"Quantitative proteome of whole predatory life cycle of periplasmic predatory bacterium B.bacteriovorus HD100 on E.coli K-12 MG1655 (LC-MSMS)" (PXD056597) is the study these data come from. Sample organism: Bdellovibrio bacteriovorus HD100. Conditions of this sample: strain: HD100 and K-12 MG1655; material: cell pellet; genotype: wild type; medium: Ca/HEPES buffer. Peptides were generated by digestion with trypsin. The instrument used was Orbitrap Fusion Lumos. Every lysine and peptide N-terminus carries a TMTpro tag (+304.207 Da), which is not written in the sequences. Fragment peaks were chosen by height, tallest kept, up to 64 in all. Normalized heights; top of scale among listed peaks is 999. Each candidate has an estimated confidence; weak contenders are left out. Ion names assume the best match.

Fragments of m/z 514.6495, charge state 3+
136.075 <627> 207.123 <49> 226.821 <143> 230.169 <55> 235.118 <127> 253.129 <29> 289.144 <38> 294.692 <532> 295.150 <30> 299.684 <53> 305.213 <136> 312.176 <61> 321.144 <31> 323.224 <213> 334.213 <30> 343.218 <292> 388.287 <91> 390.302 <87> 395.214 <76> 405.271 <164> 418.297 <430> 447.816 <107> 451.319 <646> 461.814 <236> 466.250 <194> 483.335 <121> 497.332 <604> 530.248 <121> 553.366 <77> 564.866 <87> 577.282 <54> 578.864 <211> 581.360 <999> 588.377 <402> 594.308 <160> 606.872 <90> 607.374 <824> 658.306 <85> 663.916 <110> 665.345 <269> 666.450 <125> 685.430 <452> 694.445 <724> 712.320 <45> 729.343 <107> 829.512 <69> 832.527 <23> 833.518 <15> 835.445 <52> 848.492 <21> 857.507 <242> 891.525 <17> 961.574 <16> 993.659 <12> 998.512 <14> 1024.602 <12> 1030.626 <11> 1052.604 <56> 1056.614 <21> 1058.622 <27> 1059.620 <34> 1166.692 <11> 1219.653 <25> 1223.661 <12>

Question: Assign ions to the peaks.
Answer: 451.319 is y1 +K, 588.377 is y2 +H, 294.692 is y2(2+), 685.430 is y3 +P, 343.218 is y3(2+), 848.492 is y4 +Y, 961.574 is y5 +I, 418.297 is b1 +L, 581.360 is b2 +Y, 694.445 is b3 +I, 857.507 is b4 +Y, 390.302 is a1, 553.366 is a2, 666.450 is a3, 829.512 is a4, 207.123 is int PH-28, 235.118 is int PH, 136.075 is Imm-Y, 305.213 is whole tag

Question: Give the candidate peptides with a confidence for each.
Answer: LYIYPHK
Confidence: high

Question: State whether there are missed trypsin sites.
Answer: No missed sites.

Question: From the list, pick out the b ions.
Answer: b1, b2, b3 and b4.